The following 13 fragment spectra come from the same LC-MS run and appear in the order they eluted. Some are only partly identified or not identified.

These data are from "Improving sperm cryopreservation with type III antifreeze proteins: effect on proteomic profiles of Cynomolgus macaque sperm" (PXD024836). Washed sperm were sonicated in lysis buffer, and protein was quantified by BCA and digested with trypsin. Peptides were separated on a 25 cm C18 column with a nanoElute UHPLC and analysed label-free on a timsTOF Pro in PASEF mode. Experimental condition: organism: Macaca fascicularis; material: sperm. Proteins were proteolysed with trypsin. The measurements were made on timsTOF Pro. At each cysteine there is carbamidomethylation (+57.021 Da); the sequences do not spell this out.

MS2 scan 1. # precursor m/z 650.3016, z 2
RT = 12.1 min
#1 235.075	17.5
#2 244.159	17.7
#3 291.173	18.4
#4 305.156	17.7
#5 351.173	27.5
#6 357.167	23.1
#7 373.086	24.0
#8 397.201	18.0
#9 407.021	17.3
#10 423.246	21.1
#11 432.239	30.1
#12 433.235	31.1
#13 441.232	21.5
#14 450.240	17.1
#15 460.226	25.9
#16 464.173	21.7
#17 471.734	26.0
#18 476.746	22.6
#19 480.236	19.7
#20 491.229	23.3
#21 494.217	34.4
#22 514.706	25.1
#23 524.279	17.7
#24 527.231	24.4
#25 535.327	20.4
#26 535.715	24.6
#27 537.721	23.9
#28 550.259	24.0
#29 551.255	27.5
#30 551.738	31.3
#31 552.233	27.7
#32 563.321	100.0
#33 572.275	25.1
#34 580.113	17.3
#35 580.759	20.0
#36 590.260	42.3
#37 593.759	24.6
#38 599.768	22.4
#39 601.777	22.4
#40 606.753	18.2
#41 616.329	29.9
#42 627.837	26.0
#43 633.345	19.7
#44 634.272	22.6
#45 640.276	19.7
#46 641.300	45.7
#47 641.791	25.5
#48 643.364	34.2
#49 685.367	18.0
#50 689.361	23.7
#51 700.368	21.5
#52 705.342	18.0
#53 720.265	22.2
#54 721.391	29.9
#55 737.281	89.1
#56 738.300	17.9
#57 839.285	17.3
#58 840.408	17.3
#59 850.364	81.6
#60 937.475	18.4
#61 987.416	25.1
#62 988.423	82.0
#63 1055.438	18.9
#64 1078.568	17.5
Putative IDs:
  VVNHLSCDEAR (prob. 0.40)
Peak assignments:
351.173	int VNH
432.239	b4-H2O
450.240	b4
494.217	y8(2+)
535.327	a5
563.321	b5
641.300	precursor-H2O(2+)
641.791	precursor-NH3(2+)
720.265	y6-NH3
737.281	y6
850.364	y7
987.416	y8

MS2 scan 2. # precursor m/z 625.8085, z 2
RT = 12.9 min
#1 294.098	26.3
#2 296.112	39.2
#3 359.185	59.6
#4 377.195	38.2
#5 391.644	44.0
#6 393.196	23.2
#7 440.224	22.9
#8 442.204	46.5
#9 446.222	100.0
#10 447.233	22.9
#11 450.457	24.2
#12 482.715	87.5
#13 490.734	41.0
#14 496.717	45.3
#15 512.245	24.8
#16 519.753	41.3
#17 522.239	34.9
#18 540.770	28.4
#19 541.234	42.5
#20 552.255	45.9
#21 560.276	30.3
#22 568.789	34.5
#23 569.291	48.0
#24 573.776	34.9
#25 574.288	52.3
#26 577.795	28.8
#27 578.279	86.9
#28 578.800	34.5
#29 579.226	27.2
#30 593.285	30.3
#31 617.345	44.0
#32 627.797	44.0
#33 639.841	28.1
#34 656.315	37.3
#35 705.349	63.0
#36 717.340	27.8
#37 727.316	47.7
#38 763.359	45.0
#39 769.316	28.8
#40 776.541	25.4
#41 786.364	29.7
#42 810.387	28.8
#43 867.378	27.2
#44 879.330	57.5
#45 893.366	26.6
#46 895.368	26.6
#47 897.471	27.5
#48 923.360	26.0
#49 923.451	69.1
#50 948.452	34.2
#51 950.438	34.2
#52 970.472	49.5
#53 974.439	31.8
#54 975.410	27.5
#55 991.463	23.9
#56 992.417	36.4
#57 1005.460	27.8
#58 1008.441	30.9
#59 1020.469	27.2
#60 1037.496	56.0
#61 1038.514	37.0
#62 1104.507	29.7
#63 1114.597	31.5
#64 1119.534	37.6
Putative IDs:
  NVNFAMKSET(-h2o)K (prob. 0.35)
  NVNFAMKS(-h2o)ETK (prob. 0.30)
  NVNFAMKSE(-h2o)TK (prob. 0.20)
Peak assignments, taking the likeliest candidate:
359.185	y3
446.222	y4
560.276	y10-NH3(2+)
568.789	y10(2+)
569.291	y10(2+) 13C
705.349	y6
923.451	y8
1020.469	y9-NH3
1037.496	y9
1104.507	b10
1119.534	y10-NH3

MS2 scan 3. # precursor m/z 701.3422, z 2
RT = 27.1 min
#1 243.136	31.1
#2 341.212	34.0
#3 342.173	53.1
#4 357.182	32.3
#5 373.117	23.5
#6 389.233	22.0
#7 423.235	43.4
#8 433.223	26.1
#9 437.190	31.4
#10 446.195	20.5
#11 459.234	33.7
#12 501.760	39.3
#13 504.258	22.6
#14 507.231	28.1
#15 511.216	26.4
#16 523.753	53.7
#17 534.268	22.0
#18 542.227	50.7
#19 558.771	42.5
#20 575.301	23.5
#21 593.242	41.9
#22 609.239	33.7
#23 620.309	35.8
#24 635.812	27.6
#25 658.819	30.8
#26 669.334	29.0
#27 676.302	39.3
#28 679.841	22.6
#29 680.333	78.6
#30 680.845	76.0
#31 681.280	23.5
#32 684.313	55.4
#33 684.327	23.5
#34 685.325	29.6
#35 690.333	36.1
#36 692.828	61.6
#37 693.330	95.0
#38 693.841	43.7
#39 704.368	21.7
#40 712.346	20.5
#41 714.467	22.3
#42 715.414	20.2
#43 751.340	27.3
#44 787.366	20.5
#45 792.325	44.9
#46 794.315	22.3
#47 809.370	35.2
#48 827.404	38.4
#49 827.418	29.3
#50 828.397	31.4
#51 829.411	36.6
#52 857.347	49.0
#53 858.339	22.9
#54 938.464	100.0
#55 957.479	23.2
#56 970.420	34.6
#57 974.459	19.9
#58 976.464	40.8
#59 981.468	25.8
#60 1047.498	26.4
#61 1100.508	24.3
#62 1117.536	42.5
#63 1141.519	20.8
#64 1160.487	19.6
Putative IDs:
  NK(carb)AAFHDWELK (prob. 0.85)
Peak assignments:
357.182	b3
389.233	y3
507.231	b8(2+)
558.771	y9(2+)
575.301	b5
635.812	y10-NH3(2+)
690.333	y5
692.828	precursor-NH3(2+)
693.330	precursor-NH3(2+) 13C
712.346	b6
809.370	b7-H2O
827.404	y6
974.459	y7

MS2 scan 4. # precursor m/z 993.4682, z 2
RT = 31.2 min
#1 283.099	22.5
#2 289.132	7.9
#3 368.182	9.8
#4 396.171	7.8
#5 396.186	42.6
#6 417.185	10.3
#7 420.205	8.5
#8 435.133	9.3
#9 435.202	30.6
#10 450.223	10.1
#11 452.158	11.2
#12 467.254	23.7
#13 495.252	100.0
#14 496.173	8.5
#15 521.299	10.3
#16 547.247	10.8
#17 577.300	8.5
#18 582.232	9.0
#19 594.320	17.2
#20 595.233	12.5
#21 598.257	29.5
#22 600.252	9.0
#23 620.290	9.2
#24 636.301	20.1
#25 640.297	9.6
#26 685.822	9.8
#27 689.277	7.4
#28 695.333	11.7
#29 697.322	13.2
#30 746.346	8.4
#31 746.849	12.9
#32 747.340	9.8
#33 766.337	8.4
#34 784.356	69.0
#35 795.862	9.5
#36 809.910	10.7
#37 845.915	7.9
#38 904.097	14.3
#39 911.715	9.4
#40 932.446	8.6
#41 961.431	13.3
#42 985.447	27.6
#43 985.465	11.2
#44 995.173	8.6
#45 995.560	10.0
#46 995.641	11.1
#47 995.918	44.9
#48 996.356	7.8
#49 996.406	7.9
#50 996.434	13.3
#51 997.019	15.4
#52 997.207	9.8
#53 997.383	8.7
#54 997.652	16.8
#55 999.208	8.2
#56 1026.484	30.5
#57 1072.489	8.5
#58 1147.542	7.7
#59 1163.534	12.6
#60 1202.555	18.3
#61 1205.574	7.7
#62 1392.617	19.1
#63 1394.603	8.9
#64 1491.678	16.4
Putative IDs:
  N(-nh3)GQLVVDNHEISVYQCK (prob. 0.45)
  NGQ(-nh3)LVVDNHEISVYQCK (prob. 0.30)
Peak assignments, taking the likeliest candidate:
283.099	b3
289.132	y2-H2O
396.186	b4
417.185	y3-H2O
435.202	y3
452.158	int YQC
467.254	a5
495.252	b5
496.173	int DNHE
577.300	b6-NH3
594.320	b6
598.257	y4
636.301	b12-H2O(2+)
685.822	b13-H2O(2+)
697.322	y5
746.346	y12(2+)
746.849	y12(2+) 13C
766.337	y6-H2O
784.356	y6
795.862	y13(2+)
1026.484	y8
1072.489	b10-NH3
1163.534	y9
1202.555	b11
1392.617	y11
1491.678	y12

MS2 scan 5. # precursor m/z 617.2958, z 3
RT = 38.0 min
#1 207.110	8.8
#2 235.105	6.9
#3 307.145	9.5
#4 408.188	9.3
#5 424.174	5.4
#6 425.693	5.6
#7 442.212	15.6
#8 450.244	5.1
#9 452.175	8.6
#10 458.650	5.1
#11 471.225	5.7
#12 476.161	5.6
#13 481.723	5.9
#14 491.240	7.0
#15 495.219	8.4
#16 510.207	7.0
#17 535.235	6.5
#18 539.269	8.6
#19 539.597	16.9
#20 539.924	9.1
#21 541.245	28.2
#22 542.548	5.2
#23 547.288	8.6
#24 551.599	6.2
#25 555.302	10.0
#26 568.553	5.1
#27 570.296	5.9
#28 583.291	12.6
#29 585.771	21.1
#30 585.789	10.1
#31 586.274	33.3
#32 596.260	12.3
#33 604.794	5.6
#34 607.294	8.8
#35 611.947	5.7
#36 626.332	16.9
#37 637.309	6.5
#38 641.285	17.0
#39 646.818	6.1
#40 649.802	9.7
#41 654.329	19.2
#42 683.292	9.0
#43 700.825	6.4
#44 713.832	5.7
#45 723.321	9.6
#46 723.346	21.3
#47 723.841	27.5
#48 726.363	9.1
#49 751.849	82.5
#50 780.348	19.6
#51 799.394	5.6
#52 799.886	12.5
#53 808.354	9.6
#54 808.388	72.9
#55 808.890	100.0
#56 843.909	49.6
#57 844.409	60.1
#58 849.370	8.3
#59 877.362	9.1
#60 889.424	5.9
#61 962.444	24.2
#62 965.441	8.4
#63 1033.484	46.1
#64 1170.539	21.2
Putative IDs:
  YALGFQHALS(-h2o)PSTSTCK (prob. 0.90)
Peak assignments:
207.110	a2
235.105	b2
307.145	y2
408.188	y3
450.244	int QHAL
481.723	y9(2+)
495.219	y4
585.789	y11(2+)
596.260	y5
641.285	y12-NH3(2+)
649.802	y12(2+)
683.292	y6
723.346	y13(2+)
723.841	y13(2+) 13C
751.849	y14(2+)
780.348	y7
799.394	b7-H2O
799.886	y15-NH3(2+)
808.388	y15(2+)
808.890	y15(2+) 13C
843.909	y16(2+)
844.409	y16(2+) 13C
849.370	y8
962.444	y9
1033.484	y10
1170.539	y11

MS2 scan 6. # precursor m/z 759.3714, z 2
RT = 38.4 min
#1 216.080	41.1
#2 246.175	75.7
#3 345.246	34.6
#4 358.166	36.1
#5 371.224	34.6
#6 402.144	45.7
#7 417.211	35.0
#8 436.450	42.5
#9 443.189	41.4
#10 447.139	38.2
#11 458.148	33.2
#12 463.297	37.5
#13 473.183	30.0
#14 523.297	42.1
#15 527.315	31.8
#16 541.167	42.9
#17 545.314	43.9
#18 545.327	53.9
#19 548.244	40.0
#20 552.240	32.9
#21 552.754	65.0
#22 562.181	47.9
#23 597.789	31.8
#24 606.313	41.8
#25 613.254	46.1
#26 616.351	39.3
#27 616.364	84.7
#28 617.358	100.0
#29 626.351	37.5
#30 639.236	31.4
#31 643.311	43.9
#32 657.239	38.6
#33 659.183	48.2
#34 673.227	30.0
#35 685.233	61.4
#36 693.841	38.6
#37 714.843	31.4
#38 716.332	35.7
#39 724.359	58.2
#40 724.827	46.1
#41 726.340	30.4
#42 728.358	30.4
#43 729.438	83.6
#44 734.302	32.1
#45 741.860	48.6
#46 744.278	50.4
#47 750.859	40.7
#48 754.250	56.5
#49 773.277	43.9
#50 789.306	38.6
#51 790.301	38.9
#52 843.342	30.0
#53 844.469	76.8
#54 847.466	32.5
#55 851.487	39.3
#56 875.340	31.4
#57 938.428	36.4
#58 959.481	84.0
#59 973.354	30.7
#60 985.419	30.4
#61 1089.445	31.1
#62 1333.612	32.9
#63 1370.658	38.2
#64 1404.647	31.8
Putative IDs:
  LAN(-nh3)YNDDLAEAVVK (prob. 0.40)
  LANYN(-nh3)DDLAEAVVK (prob. 0.35)
Peak assignments, taking the likeliest candidate:
246.175	y2
345.246	y3
527.315	y5-H2O
545.327	y5
616.364	y6
657.239	b6-NH3
729.438	y7
750.859	precursor-NH3(2+)
789.306	b7
844.469	y8
959.481	y9
1333.612	y12
1404.647	y13

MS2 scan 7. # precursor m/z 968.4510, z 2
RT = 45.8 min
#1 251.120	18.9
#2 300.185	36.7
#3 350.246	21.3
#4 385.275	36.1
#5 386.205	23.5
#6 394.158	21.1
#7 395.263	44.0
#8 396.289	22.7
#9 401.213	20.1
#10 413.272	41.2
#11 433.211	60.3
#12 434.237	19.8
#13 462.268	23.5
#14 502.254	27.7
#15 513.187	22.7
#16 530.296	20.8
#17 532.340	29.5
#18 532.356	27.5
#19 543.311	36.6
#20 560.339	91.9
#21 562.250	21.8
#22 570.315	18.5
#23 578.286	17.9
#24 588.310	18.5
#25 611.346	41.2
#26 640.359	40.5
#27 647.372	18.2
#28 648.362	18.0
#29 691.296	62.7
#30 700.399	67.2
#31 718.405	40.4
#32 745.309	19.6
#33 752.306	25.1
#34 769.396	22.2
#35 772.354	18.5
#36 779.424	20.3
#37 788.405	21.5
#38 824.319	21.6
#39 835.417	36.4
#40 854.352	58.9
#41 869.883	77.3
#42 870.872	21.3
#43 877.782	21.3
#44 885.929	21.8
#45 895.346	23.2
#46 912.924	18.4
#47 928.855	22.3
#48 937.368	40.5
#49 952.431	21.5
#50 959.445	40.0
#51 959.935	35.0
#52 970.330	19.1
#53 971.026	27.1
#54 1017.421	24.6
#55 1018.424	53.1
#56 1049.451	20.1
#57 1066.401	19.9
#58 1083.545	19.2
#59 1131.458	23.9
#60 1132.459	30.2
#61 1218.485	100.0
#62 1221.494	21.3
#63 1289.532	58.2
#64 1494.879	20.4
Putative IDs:
  VVTIFSASNYYEEGSNR (prob. 0.95)
Peak assignments:
300.185	b3
385.275	a4
395.263	b4-H2O
413.272	b4
433.211	y4
532.340	a5
560.339	b5
562.250	y5
647.372	b6
691.296	y6
700.399	b7-H2O
718.405	b7
854.352	y7
959.445	precursor-H2O(2+)
959.935	precursor-NH3(2+)
1017.421	y8
1131.458	y9
1132.459	y9 13C
1218.485	y10
1289.532	y11

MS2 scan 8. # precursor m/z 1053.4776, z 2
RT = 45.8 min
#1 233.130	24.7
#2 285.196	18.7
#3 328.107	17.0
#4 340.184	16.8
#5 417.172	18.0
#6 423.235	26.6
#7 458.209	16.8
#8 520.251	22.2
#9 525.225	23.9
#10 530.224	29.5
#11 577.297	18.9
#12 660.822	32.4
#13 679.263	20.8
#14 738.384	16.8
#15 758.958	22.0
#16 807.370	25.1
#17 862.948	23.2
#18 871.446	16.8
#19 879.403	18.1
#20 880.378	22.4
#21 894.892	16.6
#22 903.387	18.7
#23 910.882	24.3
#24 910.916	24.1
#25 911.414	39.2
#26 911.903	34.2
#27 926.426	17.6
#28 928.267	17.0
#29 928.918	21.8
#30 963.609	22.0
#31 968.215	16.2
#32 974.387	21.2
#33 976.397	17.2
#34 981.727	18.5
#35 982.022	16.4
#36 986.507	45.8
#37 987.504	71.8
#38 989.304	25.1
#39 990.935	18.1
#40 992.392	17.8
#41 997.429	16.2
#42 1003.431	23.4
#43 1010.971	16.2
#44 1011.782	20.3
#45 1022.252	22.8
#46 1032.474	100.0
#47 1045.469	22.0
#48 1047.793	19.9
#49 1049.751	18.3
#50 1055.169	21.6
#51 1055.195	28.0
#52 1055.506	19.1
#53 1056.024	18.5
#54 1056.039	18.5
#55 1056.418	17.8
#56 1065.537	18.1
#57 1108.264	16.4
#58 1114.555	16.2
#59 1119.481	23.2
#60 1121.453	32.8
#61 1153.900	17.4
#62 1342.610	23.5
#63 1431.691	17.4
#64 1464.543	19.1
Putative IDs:
  DAVMEMN(deam)SIQPPKETTTNV (prob. 0.55)
Peak assignments:
417.172	b4
871.446	y8-H2O
910.916	y16(2+)
911.414	y16(2+) 13C
928.918	b17-H2O(2+)
974.387	b9-H2O
986.507	y9
992.392	b9
1114.555	y10

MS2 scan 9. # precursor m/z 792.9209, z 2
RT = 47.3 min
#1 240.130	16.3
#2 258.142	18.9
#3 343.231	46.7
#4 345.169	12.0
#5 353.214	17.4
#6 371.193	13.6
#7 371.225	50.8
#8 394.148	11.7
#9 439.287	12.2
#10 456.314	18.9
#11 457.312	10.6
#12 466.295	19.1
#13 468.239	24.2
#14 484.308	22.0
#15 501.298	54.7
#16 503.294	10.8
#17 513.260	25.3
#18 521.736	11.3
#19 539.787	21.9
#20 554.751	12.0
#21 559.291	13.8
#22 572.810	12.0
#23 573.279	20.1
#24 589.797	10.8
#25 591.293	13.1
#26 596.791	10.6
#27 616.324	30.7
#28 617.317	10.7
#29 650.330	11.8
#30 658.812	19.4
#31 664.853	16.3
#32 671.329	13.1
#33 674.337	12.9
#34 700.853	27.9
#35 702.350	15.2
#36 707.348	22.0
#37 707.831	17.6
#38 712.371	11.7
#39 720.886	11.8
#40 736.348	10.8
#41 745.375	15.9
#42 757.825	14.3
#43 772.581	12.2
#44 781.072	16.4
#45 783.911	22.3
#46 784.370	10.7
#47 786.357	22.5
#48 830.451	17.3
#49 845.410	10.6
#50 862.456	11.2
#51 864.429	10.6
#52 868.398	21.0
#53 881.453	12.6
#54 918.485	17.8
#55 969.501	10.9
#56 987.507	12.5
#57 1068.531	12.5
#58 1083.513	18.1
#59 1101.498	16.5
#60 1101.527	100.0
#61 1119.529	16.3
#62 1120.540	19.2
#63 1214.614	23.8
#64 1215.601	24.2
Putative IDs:
  GSLLIDSS(-h2o)TIDPAVSK (prob. 0.15)
  GSLLIDS(-h2o)STIDPAVSK (prob. 0.10)
  GSLLID(-h2o)SSTIDPAVSK (prob. 0.10)
Peak assignments, taking the likeliest candidate:
240.130	b3-H2O
258.142	b3
343.231	a4
353.214	b4-H2O
371.225	b4
456.314	a5
466.295	b5-H2O
484.308	b5
501.298	y5
616.324	y6
783.911	precursor-H2O(2+)
830.451	y8
1083.513	y11-H2O
1101.527	y11
1214.614	y12

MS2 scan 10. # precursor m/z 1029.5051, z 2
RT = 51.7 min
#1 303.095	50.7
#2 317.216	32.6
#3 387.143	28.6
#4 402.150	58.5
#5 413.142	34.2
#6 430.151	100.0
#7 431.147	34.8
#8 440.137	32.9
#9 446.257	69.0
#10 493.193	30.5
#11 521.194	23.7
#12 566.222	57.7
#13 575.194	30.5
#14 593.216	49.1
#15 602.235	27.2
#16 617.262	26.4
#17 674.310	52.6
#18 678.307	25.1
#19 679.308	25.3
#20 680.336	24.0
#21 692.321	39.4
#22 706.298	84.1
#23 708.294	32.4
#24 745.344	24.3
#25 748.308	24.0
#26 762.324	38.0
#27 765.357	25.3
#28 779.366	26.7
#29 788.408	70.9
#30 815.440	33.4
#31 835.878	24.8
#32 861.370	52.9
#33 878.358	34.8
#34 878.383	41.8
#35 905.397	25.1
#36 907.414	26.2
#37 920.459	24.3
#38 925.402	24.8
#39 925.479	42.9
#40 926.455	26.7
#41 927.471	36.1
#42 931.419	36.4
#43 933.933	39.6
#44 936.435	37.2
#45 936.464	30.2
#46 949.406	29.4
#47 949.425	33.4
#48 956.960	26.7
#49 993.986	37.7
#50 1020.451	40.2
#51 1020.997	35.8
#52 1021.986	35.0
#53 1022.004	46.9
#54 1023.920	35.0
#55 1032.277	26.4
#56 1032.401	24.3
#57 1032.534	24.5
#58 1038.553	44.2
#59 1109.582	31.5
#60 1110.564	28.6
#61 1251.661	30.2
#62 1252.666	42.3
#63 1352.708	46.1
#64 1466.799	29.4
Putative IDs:
  AN(deam)DQYLTAAAIHNLDEAVK (prob. 0.65)
  AN(deam)DQYLTAAALHNLDEAVK (prob. 0.30)
Peak assignments, taking the likeliest candidate:
317.216	y3
430.151	b4
446.257	y4
593.216	b5
678.307	a6
706.298	b6
788.408	y7
878.383	b8
927.471	y17-H2O(2+)
936.464	y17(2+)
949.425	b9
993.986	y18(2+)
1020.451	b10
1020.997	precursor-NH3(2+)
1038.553	y9
1109.582	y10
1251.661	y12
1252.666	y12 13C
1352.708	y13

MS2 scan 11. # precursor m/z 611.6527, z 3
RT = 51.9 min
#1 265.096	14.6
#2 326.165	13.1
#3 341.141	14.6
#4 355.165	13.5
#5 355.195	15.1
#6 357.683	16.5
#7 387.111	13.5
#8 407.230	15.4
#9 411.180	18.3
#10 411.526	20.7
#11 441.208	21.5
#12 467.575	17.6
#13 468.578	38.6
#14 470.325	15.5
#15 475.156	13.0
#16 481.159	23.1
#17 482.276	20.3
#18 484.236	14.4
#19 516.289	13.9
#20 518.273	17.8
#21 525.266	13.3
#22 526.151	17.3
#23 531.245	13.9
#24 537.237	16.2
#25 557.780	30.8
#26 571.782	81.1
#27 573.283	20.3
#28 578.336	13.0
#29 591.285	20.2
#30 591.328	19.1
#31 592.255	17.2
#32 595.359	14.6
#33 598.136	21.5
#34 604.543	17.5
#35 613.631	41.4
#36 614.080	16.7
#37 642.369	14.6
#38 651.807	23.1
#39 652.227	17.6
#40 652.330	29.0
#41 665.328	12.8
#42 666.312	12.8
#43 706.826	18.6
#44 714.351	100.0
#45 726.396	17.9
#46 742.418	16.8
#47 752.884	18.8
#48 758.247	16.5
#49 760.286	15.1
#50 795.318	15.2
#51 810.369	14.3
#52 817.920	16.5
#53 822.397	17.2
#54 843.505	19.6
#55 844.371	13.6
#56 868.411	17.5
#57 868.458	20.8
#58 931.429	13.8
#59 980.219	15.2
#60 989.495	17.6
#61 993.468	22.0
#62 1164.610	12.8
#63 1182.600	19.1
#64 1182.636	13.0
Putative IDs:
  PTAGPEVPENVFLHLGR (prob. 0.55)
Peak assignments:
482.276	y4
578.336	y5-NH3
591.328	y10(2+)
595.359	y5
652.330	b7
742.418	y6
817.920	y15(2+)
868.458	y16(2+)
1164.610	y10-NH3

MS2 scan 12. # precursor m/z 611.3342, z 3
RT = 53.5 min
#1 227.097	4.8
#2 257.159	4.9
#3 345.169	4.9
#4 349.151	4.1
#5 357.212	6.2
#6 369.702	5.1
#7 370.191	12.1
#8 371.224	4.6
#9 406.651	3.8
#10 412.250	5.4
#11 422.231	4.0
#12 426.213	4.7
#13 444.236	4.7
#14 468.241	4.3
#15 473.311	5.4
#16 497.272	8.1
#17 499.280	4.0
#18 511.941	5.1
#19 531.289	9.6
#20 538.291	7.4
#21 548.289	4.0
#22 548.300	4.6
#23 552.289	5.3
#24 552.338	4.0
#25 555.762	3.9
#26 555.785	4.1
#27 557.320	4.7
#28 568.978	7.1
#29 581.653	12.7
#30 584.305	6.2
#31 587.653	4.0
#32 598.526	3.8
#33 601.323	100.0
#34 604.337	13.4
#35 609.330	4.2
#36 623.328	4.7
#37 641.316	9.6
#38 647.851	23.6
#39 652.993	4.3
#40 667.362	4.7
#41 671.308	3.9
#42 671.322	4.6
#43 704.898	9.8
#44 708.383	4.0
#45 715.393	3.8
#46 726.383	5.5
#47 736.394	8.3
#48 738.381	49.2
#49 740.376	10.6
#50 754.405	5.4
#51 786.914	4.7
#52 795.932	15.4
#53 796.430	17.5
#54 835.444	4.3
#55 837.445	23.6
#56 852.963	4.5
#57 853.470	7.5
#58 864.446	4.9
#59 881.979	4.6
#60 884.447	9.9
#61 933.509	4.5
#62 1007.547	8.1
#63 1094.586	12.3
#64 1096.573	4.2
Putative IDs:
  AGLGS(-h2o)GLSLSGIVHPELSR (prob. 0.20)
  AGLGS(-h2o)GLSLSGLVHPELSR (prob. 0.20)
Peak assignments, taking the likeliest candidate:
357.212	int SGIV
369.702	y6(2+)
371.224	int GLSL
538.291	b7
584.305	y5-NH3
587.653	y18(3+)
601.323	y5
604.337	y11(2+)
647.851	y12(2+)
738.381	y6
786.914	y16-H2O(2+)
795.932	y16(2+)
796.430	y16(2+) 13C
837.445	y7
864.446	b11-H2O
933.509	y8-NH3
1007.547	y9
1094.586	y10

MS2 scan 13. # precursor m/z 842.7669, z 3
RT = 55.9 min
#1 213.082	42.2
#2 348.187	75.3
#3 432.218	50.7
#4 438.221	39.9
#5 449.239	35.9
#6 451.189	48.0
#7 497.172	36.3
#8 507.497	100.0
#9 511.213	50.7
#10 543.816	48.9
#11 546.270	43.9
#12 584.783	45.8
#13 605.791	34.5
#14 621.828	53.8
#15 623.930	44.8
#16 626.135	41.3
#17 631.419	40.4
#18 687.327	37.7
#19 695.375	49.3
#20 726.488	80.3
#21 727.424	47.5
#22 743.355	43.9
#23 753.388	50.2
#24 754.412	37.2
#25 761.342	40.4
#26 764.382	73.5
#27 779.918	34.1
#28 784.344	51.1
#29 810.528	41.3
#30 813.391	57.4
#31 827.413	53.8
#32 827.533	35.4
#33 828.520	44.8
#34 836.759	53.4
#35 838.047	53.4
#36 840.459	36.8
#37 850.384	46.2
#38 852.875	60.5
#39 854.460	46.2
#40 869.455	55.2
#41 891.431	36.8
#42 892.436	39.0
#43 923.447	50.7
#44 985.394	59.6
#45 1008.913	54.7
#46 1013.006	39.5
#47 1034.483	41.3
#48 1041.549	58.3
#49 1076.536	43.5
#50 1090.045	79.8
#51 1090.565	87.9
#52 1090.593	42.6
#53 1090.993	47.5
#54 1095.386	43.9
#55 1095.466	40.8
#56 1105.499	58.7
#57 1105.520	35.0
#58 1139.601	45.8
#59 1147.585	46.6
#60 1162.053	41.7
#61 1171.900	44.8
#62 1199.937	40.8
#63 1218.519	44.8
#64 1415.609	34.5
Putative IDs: unidentified